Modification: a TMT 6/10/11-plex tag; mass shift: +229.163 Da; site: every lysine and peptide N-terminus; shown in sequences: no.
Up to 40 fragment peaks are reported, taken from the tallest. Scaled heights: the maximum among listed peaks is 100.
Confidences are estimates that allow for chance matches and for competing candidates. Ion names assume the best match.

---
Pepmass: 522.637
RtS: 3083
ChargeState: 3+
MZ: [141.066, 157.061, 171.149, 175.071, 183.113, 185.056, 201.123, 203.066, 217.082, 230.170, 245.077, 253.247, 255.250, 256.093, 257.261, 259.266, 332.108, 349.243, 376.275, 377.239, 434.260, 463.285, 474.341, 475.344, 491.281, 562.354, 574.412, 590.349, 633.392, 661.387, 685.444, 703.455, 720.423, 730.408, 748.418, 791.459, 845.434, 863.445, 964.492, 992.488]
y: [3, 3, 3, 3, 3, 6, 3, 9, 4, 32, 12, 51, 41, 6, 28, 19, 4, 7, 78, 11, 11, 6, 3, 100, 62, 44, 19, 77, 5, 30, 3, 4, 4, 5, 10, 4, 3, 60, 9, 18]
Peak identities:
376.275 y1 +K
475.344 y2 +V
574.412 y3 +V
703.455 y4 +E
377.239 b1 +F
434.260 b2 +G
491.281 b3 +G
590.349 b4 +V
661.387 b5 +A
748.418 b6 +S
863.445 b7 +D
992.488 b8 +E
685.444 y4-H2O
730.408 b6-H2O
845.434 b7-H2O
349.243 a1
463.285 a3
562.354 a4
633.392 a5
720.423 a6
964.492 a8
175.071 SD-CO internal
185.056 SD-H2O internal
203.066 SD internal
217.082 DE-CO internal
245.077 DE internal
332.108 SDE internal
230.170 cleaved tag
Best match: FGGVASDEVVK
Probability: 99%
Modified residues: only the fixed ones
Formula: C65[13C]8H118N14[15N]2O21
Calculated monoisotopic mass: 1564.8867 Da
Share of listed intensity explained: 79%
Cleavages seen: 10 of 10
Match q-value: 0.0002
Source protein: SOUL heme-binding family protein (KIW84_076631, A0A9D4VYD1)
Position in protein: 172-182
Taxon: Pisum sativum

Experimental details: The biological material was derived from Lathyrus oleraceus subsp. oleraceus. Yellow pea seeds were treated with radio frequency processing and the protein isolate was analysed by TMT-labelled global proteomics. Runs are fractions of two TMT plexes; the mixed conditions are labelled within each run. The sample: material: seed protein isolate. The proteins underwent trypsin digestion. Measured on Q Exactive.